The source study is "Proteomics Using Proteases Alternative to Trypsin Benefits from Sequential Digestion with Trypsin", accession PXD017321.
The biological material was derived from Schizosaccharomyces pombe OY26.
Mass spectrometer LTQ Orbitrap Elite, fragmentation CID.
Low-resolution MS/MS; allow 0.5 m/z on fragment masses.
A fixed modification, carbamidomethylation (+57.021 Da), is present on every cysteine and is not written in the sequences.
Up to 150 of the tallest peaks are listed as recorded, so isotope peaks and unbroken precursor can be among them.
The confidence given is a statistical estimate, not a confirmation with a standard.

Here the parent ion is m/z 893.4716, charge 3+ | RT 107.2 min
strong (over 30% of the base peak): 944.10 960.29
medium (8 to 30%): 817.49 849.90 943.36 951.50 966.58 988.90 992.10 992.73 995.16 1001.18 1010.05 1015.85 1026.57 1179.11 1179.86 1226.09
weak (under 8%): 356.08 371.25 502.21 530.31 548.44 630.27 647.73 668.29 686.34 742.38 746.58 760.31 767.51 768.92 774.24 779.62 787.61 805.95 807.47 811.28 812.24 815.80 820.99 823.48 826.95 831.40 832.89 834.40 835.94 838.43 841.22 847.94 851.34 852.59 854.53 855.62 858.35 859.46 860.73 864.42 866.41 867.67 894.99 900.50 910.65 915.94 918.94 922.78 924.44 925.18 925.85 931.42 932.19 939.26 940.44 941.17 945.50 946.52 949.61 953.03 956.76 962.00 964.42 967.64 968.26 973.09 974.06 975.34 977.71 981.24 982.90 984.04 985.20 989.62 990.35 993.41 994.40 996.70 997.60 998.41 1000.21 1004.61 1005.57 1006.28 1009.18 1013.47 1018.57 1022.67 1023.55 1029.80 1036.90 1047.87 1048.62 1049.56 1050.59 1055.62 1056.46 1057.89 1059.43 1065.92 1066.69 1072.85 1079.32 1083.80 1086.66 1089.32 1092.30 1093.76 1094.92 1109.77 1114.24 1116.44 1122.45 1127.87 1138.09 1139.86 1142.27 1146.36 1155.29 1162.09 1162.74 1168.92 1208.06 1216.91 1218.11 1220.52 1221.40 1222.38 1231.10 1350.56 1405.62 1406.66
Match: DIDGFLVGGASLKPEFHNIVNVHSL (confidence 99%)
Chemical formula: C122H188N32O36
Share of listed intensity explained: 18%
Cleavages seen: 8 of 24
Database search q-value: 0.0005
Source protein: Triosephosphate isomerase (tpi1, P07669)
Taxon: Schizosaccharomyces pombe
Fragment matches: 668.29 (y6) | 817.49 (b8) | 849.90 (b24+++) | 945.50 (b10) | 951.50 (y18-NH3++ or y18-H2O++) | 960.29 (y18++) | 1179.86 (y10) | 1226.09 (y23++) | 1405.62 (y12) | 1406.66 (y12 iso1)